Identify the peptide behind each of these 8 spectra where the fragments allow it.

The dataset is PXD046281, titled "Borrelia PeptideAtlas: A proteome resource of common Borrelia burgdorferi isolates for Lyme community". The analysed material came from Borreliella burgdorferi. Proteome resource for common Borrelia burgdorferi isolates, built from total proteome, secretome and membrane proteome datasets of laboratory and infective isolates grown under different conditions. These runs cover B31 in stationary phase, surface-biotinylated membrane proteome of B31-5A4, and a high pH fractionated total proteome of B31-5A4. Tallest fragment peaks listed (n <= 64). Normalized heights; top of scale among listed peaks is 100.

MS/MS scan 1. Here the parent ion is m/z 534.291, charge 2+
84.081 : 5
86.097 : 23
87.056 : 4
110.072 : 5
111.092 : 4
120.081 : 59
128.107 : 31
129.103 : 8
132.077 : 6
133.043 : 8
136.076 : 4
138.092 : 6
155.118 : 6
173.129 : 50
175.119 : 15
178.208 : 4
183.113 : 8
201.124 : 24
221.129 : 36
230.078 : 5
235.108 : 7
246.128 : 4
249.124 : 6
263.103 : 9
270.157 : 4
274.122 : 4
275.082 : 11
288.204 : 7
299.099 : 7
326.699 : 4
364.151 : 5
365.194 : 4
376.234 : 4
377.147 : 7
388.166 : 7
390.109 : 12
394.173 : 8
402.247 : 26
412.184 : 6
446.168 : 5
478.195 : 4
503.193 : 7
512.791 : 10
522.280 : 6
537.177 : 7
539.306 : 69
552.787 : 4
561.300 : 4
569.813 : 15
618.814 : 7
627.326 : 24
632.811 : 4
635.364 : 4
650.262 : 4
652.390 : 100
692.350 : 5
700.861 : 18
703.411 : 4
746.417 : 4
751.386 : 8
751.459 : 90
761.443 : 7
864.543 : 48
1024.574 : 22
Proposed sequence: (ac)-C(cam)LVLHNIR isolated at M+1
Confidence in the match: strong
Elemental formula: C46H79N15O12S
Bonds covered: 7 of 7
Labelled peaks: 175.119: y1, 288.204: y2, 402.247: y3, 539.306: y4, 270.157: y4^2, 652.390: y5, 326.699: y5^2, 751.459: y6, 376.234: y6^2, 864.543: y7, 522.280: y4-NH3, 635.364: y5-NH3, 365.194: internal-LHN, 86.097: immonium L/I, 87.056: immonium N, 110.072: immonium H, 133.043: immonium C(cam)

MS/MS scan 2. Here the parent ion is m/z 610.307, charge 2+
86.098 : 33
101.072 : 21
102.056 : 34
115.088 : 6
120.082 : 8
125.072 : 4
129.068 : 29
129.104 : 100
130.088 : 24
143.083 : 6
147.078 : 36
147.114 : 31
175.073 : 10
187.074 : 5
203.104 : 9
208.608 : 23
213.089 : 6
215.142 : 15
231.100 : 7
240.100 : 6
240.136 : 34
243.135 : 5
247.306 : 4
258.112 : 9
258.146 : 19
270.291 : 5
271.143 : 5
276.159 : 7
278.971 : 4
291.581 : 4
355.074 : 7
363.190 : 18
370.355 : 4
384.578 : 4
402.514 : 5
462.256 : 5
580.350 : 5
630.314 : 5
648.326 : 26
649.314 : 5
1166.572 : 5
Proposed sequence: no confident match

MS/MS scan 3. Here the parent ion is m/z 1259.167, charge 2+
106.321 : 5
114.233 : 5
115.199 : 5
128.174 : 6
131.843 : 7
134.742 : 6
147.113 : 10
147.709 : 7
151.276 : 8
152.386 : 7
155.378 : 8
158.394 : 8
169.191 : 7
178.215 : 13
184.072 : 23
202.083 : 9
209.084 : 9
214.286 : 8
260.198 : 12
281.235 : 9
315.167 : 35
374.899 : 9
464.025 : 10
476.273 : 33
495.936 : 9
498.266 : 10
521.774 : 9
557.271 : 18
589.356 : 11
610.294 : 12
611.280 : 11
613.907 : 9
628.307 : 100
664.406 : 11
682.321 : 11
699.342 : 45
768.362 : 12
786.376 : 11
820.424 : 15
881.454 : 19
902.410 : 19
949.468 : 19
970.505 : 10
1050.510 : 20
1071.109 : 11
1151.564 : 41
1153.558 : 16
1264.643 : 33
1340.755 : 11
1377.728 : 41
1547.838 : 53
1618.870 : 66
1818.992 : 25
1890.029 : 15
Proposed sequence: (ac)-SALQN(deam)AASIAGLLLTTEC(cam)AITDIK
Confidence in the match: moderate
Not ruled out: (ac)-SALQ(deam)NAASIAGLLLTTEC(cam)AITDIK (very weak)
Localization is not certain.
Labelled peaks under the best match: 147.113: y1, 260.198: y2, 476.273: y4, 589.356: y5, 820.424: y7, 949.468: y8, 1050.510: y9, 1151.564: y10, 1264.643: y11, 1377.728: y12, 1547.838: y14, 1618.870: y15, 1818.992: y17, 1890.029: y18, 699.342: b7, 786.376: b8, 610.294: b6-H2O, 768.362: b8-H2O

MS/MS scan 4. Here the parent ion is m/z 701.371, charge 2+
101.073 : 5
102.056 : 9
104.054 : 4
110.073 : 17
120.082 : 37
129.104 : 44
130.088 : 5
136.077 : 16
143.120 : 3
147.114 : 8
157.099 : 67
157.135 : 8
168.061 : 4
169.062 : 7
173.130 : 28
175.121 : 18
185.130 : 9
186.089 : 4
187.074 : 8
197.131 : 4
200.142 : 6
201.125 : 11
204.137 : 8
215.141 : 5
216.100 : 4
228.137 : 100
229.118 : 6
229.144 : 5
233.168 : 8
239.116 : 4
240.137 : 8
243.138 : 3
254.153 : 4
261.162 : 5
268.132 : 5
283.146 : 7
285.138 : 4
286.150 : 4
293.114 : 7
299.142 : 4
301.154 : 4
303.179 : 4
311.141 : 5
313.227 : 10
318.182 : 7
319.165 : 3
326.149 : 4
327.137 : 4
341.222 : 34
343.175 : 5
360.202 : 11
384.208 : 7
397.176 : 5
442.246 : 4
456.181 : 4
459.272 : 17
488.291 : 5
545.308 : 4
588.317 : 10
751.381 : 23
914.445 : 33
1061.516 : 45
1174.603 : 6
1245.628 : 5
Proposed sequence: (ac)-LAIFYYEVGQR isolated at M+1
Confidence in the match: very strong
Elemental formula: C67H97N15O18
Bonds covered: 10 of 10
Labelled peaks: 175.121: y1, 303.179: y2, 360.202: y3, 459.272: y4, 588.317: y5, 751.381: y6, 914.445: y7, 1061.516: y8, 1174.603: y9, 1245.628: y10, 286.150: y2-NH3, 343.175: y3-NH3, 442.246: y4-NH3, 456.181: internal-YYE, 101.073: immonium Q, 102.056: immonium E, 120.082: immonium F, 136.077: immonium Y

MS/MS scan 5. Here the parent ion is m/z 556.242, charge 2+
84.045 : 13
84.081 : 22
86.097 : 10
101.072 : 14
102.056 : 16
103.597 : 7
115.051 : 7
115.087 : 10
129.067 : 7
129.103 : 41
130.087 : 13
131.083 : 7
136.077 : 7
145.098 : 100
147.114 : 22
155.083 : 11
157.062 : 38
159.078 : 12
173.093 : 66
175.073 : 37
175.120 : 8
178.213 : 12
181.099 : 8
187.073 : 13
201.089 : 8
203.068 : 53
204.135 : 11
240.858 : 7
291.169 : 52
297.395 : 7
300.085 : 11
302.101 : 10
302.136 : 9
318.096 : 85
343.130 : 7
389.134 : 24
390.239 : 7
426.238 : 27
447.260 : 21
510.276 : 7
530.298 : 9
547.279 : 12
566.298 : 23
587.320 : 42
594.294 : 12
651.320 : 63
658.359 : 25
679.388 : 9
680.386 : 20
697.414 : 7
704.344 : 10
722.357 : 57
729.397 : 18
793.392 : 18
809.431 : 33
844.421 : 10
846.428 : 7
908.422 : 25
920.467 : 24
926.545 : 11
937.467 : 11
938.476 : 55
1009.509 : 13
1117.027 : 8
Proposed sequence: SDDAAGM(ox)GVSGK isolated at M+1
Confidence in the match: very strong
Elemental formula: C42H71N13O20S
Bonds covered: 10 of 11
Labelled peaks: 147.114: y1, 204.135: y2, 291.169: y3, 390.239: y4, 447.260: y5, 594.294: y6, 651.320: y7, 722.357: y8, 793.392: y9, 908.422: y10, 203.068: b2, 318.096: b3, 389.134: b4, 129.103: y1-H2O, 130.087: y1-NH3, 530.298: y6-CH4SO, 587.320: y7-CH4SO, 658.359: y8-CH4SO, 704.344: y8-H2O, 729.397: y9-CH4SO, 844.421: y10-CH4SO, 300.085: b3-H2O, 175.073: a2, 302.101: internal-DDA, 84.081: immonium K-NH3

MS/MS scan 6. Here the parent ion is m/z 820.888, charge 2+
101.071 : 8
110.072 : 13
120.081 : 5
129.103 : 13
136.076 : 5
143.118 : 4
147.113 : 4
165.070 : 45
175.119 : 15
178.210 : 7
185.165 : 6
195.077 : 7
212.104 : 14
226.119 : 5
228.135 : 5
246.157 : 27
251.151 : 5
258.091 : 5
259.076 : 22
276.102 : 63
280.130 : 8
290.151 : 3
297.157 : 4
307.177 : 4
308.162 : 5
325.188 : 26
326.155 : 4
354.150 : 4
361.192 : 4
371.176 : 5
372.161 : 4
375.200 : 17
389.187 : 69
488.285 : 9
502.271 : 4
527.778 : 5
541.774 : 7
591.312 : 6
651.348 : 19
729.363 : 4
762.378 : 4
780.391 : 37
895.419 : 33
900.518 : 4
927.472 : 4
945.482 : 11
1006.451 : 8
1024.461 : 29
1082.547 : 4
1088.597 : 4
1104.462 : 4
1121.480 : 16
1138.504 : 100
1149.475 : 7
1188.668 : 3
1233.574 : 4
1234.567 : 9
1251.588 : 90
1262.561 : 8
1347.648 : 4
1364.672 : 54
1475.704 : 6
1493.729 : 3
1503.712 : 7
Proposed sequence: M(ox)QLLNEDEYIEAR isolated at M+1
Confidence in the match: very strong
Elemental formula: C69H110N18O26S
Bonds covered: 11 of 12
Labelled peaks: 175.119: y1, 246.157: y2, 375.200: y3, 488.285: y4, 651.348: y5, 780.391: y6, 895.419: y7, 1024.461: y8, 1138.504: y9, 1251.588: y10, 1364.672: y11, 276.102: b2, 389.187: b3, 502.271: b4, 762.378: y6-H2O, 1006.451: y8-H2O, 1121.480: y9-NH3, 1233.574: y10-H2O, 1234.567: y10-NH3, 1347.648: y11-NH3, 1475.704: y12-NH3, 212.104: b2-CH4SO, 258.091: b2-H2O, 259.076: b2-NH3, 325.188: b3-CH4SO, 371.176: b3-H2O, 372.161: b3-NH3, 361.192: a3, 228.135: internal-LN, 101.071: immonium Q, 136.076: immonium Y

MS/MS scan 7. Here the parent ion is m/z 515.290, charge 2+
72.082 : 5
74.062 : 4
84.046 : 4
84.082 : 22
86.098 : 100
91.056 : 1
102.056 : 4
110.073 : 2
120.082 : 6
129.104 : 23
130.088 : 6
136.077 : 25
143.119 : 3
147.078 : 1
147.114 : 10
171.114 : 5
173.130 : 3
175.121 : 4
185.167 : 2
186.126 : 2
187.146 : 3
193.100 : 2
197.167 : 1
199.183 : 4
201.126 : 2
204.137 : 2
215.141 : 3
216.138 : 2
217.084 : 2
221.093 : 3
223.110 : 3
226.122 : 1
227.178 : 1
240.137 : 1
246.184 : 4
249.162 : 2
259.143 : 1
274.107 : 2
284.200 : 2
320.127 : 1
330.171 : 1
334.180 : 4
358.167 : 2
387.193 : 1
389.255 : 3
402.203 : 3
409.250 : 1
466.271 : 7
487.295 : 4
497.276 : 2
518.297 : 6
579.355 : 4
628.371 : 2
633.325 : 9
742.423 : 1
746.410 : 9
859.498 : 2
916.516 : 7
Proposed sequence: KLFEIN(deam)HK
Confidence in the match: strong
Elemental formula: C48H76N12O13
Bonds covered: 4 of 7
Labelled peaks: 147.114: y1, 389.255: b3, 518.297: b4, 746.410: b6, 129.104: y1-H2O, 130.088: y1-NH3, 358.167: internal-EIN(deam), 84.046: immonium E-H2O, 84.082: immonium K-NH3, 86.098: immonium L/I, 102.056: immonium E, 110.073: immonium H, 120.082: immonium F

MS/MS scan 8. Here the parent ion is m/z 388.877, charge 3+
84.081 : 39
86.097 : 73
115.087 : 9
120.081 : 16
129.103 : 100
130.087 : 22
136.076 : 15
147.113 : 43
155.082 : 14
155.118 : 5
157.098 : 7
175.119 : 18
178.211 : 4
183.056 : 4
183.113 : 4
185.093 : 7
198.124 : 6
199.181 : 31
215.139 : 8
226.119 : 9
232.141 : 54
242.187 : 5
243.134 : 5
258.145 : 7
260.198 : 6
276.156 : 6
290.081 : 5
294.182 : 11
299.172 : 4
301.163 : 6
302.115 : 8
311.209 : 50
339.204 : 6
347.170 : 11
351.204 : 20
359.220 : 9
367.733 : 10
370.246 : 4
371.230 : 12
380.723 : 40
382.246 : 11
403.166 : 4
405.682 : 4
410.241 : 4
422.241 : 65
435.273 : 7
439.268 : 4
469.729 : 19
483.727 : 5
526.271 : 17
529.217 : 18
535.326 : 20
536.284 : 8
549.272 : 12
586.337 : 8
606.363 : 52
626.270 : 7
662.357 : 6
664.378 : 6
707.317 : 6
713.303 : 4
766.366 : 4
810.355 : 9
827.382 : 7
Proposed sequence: unknown